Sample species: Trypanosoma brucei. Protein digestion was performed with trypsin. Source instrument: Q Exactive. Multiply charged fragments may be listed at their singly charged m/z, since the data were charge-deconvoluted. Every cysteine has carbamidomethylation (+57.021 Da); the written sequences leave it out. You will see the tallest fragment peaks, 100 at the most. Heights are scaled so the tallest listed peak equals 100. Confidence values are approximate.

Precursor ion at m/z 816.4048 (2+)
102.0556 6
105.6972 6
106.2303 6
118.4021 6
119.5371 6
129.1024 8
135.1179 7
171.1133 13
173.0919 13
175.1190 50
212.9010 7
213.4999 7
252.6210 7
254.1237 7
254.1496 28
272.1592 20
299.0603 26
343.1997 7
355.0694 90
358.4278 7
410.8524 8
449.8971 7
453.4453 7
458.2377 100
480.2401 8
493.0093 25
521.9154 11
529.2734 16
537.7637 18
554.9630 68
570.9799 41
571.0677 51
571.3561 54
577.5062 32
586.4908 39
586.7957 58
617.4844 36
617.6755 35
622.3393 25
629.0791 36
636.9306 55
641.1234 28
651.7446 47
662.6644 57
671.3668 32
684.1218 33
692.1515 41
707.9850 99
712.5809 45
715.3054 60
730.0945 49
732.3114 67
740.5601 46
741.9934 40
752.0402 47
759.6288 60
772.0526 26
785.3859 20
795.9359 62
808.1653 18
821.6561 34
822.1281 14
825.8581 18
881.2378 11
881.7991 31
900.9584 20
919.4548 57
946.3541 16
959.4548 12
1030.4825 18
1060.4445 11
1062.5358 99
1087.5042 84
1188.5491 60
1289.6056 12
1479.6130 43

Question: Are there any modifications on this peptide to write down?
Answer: No, nothing to report.

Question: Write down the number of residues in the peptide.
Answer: It has 17 residues.

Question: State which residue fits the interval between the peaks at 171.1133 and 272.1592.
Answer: gap=101.0459; residue=threonine (T); residue mass=101.0477

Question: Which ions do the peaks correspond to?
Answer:
175.12 y1 +R
458.24 y4 +PAD
529.27 y5 +A
959.45 y9
480.24 y9++
1030.48 y10 +A
1087.50 y11 +G
1188.55 y12 +T
1289.61 y13 +T
171.11 b2 +VA
272.16 b3 +T
343.20 b4 +A
254.15 b3-H2O

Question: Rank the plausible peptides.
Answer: VATATTGANNTTAPADR
Certainty: very strong, 99%

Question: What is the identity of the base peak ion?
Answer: The ion observed at m/z 458.2377 is y4. It represents the last 4 residues (PADR), charge 1+.

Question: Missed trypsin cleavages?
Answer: Missed sites: 0.

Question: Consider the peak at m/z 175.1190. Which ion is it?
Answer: m/z 175.1190 corresponds to y1, i.e. the last residue (R), charge 1+.